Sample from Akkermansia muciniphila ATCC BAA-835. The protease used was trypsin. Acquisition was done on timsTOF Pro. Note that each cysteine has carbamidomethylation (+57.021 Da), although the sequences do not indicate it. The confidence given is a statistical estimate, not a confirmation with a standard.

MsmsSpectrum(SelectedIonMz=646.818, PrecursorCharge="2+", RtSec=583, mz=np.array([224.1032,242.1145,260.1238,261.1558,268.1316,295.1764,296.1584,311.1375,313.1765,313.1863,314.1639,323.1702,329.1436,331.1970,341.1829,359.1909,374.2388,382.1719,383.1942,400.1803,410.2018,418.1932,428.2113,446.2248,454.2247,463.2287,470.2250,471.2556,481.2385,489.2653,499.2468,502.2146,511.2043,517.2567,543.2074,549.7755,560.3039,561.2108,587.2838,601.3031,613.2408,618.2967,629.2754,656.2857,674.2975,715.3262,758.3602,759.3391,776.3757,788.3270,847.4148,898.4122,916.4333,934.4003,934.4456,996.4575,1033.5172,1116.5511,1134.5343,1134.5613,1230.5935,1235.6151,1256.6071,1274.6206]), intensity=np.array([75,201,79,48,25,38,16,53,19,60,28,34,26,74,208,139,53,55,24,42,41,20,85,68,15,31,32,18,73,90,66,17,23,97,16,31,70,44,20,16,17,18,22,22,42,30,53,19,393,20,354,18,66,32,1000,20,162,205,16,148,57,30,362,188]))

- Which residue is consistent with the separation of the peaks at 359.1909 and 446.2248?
  The distance between the peaks is 87.0339, which fits the residue mass of serine (S), 87.0320.

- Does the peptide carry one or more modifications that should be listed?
  No modification to report.

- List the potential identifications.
  1. GTTVSAESADLNK - 99%

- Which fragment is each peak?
  261.1558 is y(2); 374.2388 is y(3); 489.2653 is y(4); 560.3039 is y(5); 776.3757 is y(7); 847.4148 is y(8); 934.4456 is y(9); 1033.5172 is y(10); 1134.5613 is y(11); 1235.6151 is y(12); 260.1238 is b(3); 359.1909 is b(4); 446.2248 is b(5); 517.2567 is b(6); 471.2556 is y(4)-H2O; 758.3602 is y(7)-H2O; 916.4333 is y(9)-H2O; 1116.5511 is y(11)-H2O; 242.1145 is b(3)-H2O; 341.1829 is b(4)-H2O; 428.2113 is b(5)-H2O; 499.2468 is b(6)-H2O; 715.3262 is b(8)-H2O; 331.1970 is a(4)

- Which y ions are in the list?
  y2, y3, y4, y5, y7, y8, y9, y10, y11 and y12.